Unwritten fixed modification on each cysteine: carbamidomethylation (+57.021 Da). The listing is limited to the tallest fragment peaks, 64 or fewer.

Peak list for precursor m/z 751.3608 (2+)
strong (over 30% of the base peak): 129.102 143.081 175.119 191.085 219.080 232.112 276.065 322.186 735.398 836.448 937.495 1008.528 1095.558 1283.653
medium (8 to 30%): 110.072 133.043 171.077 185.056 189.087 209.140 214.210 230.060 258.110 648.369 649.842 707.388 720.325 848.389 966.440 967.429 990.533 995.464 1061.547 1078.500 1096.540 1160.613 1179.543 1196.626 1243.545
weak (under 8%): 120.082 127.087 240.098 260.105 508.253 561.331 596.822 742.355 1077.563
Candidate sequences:
* SMSTSATTSSSTVVR: secure
PTMs: none
Mass error: -1.3 ppm
Cleavages seen: 10 of 14
Protein: Myosin heavy chain (DPMN_182601, A0A9D4I5J7)
Protein positions: 1924-1938
Taxon: Dreissena polymorpha
Residues the ladder does not order: S1-M2, S11-V14
Explained peaks: 171.077: ST-H2O internal; 175.119: y1; 189.087: ST internal; 191.085: a2; 219.080: b2; 561.331: y5; 648.369: y6; 735.398: y7; 742.355: p-H2O 2+; 836.448: y8; 937.495: y9; 990.533: y10-H2O; 1008.528: y10; 1077.563: y11-H2O; 1095.558: y11; 1196.626: y12; 1283.653: y13

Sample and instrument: The analysed material came from Dreissena polymorpha. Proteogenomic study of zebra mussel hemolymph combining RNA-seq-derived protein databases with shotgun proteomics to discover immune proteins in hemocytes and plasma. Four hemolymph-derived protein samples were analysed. The sample was digested using trypsin. The instrument used was Q Exactive.